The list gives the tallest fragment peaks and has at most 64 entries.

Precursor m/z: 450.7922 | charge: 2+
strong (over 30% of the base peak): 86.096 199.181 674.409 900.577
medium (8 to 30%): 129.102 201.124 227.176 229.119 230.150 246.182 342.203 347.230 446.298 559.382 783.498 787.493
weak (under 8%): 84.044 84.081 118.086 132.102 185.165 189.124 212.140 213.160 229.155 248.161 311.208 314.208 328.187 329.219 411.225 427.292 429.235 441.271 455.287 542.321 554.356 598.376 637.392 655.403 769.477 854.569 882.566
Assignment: ILDIVTKV
Conf.: very strong
PTMs: none; Monoisotopic mass: 899.5692 Da; Precursor mass error: +0.8 ppm; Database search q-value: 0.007; Precursor neutral mass: 899.570 Da
Identified fragments:
| m/z | ion |
|---|---|
| 84.081 | immonium K-NH3 |
| 86.096 | immonium L/I |
| 118.086 | y1 |
| 185.165 | IV-CO internal |
| 199.181 | a2 |
| 201.124 | VT internal |
| 212.140 | TK-H2O internal |
| 213.160 | IV internal |
| 227.176 | b2 |
| 229.119 | LD internal |
| 229.155 | y2-NH3 |
| 230.150 | TK internal |
| 246.182 | y2 |
| 314.208 | a3 |
| 328.187 | DIV internal |
| 329.219 | y3-H2O |
| 342.203 | b3 |
| 347.230 | y3 |
| 427.292 | a4 |
| 429.235 | DIVT internal |
| 441.271 | LDIV internal |
| 446.298 | y4 |
| 455.287 | b4 |
| 554.356 | b5 |
| 559.382 | y5 |
| 637.392 | b6-H2O |
| 655.403 | b6 |
| 674.409 | y6 |
| 769.477 | y7-H2O |
| 783.498 | b7 |
| 787.493 | y7 |
| 900.577 | precursor |

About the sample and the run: Sample: Homo sapiens. Recorded for this sample: run type: fraction series; strain: SK-N-MC expressing HLA-A*02:01; material: cells; health: Ewing sarcoma; treatment: untreated; extract: HLA class I peptides (bb7.2 immunoprecipitation); fraction: 3. These are peptides measured without any protease digest. Instrument for these spectra: Orbitrap Fusion.